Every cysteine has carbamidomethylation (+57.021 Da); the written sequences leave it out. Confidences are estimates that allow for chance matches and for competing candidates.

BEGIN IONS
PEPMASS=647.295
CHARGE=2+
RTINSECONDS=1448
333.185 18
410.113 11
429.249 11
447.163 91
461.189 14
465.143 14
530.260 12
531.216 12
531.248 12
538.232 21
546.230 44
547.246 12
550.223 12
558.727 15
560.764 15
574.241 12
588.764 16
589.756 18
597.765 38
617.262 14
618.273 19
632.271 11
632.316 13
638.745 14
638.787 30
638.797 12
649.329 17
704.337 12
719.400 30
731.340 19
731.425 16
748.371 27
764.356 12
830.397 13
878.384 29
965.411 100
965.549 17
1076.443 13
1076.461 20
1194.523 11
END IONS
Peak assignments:
447.163  y3 +GY[Phospho]K
546.230  y4 +V
617.262  y5 +A
878.384  y7 +NF
965.411  y8 +S
547.246  y9^2 +Q
1194.523  y10 +T
597.765  y10^2
530.260  b5
748.371  b7 +FA
1076.443  y9-NH3
538.232  y9-H2O^2
588.764  y10-H2O^2
731.340  b7-NH3
830.397  b8-NH3
638.787  precursor-NH3^2
ID: VTQSNFAVGY[Phospho]K
How sure: 0.90
Chemical formula: C55H85N14O20P | Calculated mass: 1292.5802 Da | Intensity explained: 58% | Protein's organism: Homo sapiens | Observed mass: 1292.575 Da

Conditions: organism=Homo sapiens. Conditions of this sample: strain: HEK293T; material: cell lysate; extract: TiO2 phosphopeptide enrichment. The digestion used trypsin.